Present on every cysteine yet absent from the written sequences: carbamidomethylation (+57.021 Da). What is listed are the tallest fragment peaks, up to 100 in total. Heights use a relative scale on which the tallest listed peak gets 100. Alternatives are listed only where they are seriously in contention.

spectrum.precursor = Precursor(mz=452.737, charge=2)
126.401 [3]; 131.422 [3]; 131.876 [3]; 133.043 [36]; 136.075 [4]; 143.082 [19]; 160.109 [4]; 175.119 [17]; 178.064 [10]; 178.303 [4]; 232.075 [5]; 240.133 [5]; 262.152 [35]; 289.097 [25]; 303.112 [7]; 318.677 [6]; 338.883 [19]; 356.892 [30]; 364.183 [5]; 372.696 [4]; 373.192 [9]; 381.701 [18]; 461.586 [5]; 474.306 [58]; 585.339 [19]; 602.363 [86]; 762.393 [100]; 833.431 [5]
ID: AACQVLSR
Confidence: 99%
Could also be: none close
Modifications: only the fixed ones
Intensity explained: 80%
Measured neutral mass: 903.459 Da
Annotation:
* 175.119 = y1
* 262.152 = y2
* 474.306 = y4
* 602.363 = y5
* 762.393 = y6
* 381.701 = y6^2
* 833.431 = y7
* 143.082 = b2
* 303.112 = b3
* 585.339 = y5-NH3
* 372.696 = y6-H2O^2
* 232.075 = internal AC
* 289.097 = internal CQ
* 133.043 = immonium C(cam)

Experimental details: The study covers Spodoptera frugiperda and Trichoplusia ni. Conditions of this sample: strain: High Five; material: cells; extract: tryptic peptides, high pH reversed-phase prefractionated; method: MaxQuant Andromeda peak list, HCD FTMS. Enzymatic digestion was performed using trypsin. Processing: isotope clusters collapsed and converted to charge 1; other peaks left as measured.